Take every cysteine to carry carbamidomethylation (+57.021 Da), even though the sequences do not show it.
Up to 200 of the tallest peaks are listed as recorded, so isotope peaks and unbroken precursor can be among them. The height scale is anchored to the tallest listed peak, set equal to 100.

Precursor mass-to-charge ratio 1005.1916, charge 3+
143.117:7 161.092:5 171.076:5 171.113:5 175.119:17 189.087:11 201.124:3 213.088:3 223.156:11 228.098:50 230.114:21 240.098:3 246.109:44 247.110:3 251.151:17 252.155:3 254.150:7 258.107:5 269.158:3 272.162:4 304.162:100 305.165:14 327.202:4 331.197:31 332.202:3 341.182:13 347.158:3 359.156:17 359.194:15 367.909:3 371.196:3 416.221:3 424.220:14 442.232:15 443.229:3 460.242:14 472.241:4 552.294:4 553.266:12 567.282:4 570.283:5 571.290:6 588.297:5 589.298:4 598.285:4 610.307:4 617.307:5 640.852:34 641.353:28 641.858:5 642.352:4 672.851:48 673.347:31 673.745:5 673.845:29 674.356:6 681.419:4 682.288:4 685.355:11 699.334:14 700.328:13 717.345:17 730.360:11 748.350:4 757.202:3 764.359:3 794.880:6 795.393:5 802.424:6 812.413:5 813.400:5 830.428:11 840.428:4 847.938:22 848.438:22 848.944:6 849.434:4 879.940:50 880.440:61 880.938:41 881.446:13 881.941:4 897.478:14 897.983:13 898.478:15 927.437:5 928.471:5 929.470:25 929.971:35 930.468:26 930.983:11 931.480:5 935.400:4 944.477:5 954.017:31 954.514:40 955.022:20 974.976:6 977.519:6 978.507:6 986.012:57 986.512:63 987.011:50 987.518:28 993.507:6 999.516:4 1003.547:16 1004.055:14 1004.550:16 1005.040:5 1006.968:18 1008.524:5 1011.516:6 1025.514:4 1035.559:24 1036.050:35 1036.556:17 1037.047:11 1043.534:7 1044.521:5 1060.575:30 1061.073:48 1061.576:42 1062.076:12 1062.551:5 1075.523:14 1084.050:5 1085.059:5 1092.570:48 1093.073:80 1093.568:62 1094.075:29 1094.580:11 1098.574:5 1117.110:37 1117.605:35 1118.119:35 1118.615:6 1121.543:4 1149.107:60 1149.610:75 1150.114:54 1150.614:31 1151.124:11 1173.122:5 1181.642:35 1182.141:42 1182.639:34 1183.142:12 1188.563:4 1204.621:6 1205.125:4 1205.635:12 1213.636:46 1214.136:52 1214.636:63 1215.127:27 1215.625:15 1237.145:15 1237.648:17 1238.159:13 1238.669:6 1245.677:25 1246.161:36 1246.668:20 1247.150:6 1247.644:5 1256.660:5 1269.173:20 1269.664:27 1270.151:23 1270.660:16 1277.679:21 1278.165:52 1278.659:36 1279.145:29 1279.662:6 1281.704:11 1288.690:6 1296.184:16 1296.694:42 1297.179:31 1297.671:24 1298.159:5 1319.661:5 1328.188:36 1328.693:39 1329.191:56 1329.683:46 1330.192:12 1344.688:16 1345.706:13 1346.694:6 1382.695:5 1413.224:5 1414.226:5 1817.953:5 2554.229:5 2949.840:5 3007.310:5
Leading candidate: TSGLTQELNVLVGLEDIRPTTPLM(+15.99)DER
Match confidence: near certain, 99%
Could also be: none close
Mods: oxidation on M24
Elemental formula: C128H217N35O46S
Theoretical neutral mass: 3012.5438 Da
Matched intensity: 76%
Cleavages seen: 17 of 26
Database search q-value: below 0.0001
Source protein: 3,4-dihydroxy-2-butanone 4-phosphate synthase (ribA, Q6MIV8)
Protein positions: 300-326
Measured neutral mass: 3012.553 Da
Order not shown by the fragments: T1-S2, G13-L14, I17-R18, P19-D25
Peak identities:
- 143.117: int(GL-CO)
- 161.092: a2
- 171.076: b2-H2O
- 171.113: int(GL)
- 175.119: y1
- 189.087: b2
- 228.098: b3-H2O
- 230.114: int(TQ)
- 240.098: int(QE-H2O)
- 246.109: b3
- 247.110: b3 iso1
- 254.150: int(GLT-H2O)
- 258.107: int(QE)
- 272.162: int(GLT)
- 304.162: y2
- 305.165: y2 iso1
- 327.202: int(LNV)
- 331.197: a4
- 332.202: a4 iso1
- 341.182: b4-H2O
- 359.156: int(TQE)
- 359.194: b4
- 442.232: b5-H2O
- 460.242: b5
- 472.241: int(LTQE)
- 570.283: b6-H2O
- 588.297: b6
- 589.298: b6 iso1
- 640.852: y11-CH4SO++
- 641.353: y11-CH4SO++ iso1
- 641.858: y11-CH4SO++ iso2
- 672.851: y11++
- 673.347: y11++ iso1
- 673.845: y11++ iso2
- 699.334: b7-H2O
- 700.328: b7-NH3
- 717.345: b7
- 730.360: y12++
- 794.880: y13++
- 812.413: b8-H2O
- 813.400: b8-NH3
- 830.428: b8
- 847.938: y15-CH4SO++
- 848.438: y15-CH4SO++ iso1
- 848.944: y15-CH4SO++ iso2
- 879.940: y15++
- 880.440: y15++ iso1
- 880.938: y15++ iso2
- 881.446: y15++ iso3
- 897.478: y16-CH4SO++
- 897.983: y16-CH4SO++ iso1
- 898.478: y16-CH4SO++ iso2
- 927.437: b9-NH3
- 929.470: y16++
- 929.971: y16++ iso1
- 930.468: y16++ iso2
- 944.477: b9
- 954.017: y17-CH4SO++
- 954.514: y17-CH4SO++ iso1
- 955.022: y17-CH4SO++ iso2
- 977.519: y17-NH3++
- 986.012: y17++
- 986.512: y17++ iso1
- 987.011: y17++ iso2
- 987.518: y17++ iso3
- 999.516: p-NH3+++
- 1003.547: y18-CH4SO++
- 1004.055: y18-CH4SO++ iso1
- 1004.550: y18-CH4SO++ iso2
- 1011.516: y9-CH4SO
- 1025.514: b10-H2O
- 1035.559: y18++
- 1043.534: b10
- 1060.575: b20-NH3++
- 1061.073: b20-NH3++ iso1
- 1061.576: b20-NH3++ iso2
- 1062.076: b20-NH3++ iso3
- 1075.523: y9
- 1084.050: y19-NH3++
- 1092.570: y19++
- 1093.073: y19++ iso1
- 1093.568: y19++ iso2
- 1094.075: y19++ iso3
- 1117.110: y20-CH4SO++
- 1117.605: y20-CH4SO++ iso1
- 1149.107: y20++
- 1149.610: y20++ iso1
- 1150.114: y20++ iso2
- 1150.614: y20++ iso3
- 1181.642: y21-CH4SO++
- 1182.141: y21-CH4SO++ iso1
- 1182.639: y21-CH4SO++ iso2
- 1183.142: y21-CH4SO++ iso3
- 1204.621: y21-H2O++
- 1205.125: y21-H2O++ iso1
- 1205.635: y21-H2O++ iso2
- 1213.636: y21++
- 1214.136: y21++ iso1
- 1214.636: y21++ iso2
- 1215.127: y21++ iso3
- 1269.173: y22-NH3++
- 1269.664: y22-NH3++ iso1
- 1277.679: y22++
- 1296.184: y23-CH4SO++
- 1296.694: y23-CH4SO++ iso1
- 1319.661: y23-NH3++
- 1328.188: y23++
- 1328.693: y23++ iso1
- 1329.191: y23++ iso2
- 1329.683: y23++ iso3
- 1344.688: y11
- 1346.694: b25-H2O++
- 1413.224: y25++

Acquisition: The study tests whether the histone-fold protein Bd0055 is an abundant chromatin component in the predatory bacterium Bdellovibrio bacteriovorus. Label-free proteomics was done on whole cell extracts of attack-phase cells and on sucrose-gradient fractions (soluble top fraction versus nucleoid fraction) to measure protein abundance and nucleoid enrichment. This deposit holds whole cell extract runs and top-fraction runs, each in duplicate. Proteins were cut into peptides with trypsin. MS/MS fragmentation: HCD.